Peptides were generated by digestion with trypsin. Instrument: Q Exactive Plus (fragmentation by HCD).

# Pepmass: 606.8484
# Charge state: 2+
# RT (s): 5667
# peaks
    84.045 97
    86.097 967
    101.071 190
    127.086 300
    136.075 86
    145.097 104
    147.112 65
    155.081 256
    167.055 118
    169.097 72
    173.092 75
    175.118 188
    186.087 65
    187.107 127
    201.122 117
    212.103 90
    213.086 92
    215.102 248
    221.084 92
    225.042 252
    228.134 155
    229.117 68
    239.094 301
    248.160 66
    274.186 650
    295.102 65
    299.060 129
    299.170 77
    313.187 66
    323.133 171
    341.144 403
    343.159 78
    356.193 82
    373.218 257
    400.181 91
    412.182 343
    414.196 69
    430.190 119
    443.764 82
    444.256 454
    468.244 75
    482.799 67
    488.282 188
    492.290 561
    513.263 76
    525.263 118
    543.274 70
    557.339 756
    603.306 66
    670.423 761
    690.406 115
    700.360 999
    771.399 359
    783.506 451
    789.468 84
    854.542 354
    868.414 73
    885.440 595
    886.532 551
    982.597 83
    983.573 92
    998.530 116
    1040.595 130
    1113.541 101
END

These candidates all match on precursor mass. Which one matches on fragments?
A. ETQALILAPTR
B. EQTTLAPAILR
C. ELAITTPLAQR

A, sequence ETQALILAPTR. The number of matched b and y ions is 10 for A, 2 for B and 1 for C.

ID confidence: near certain
Annotated peaks:
84.045,E-H2O immonium
86.097,L/I immonium
101.071,Q immonium
175.118,y1
213.086,b2-H2O
313.187,int(QAL)
341.144,b3-H2O
356.193,y3-NH3
373.218,y3
412.182,b4-H2O
430.190,b4
444.256,y4
482.799,y9-H2O++
525.263,b5-H2O
543.274,b5
557.339,y5
670.423,y6
783.506,y7
854.542,y8
982.597,y9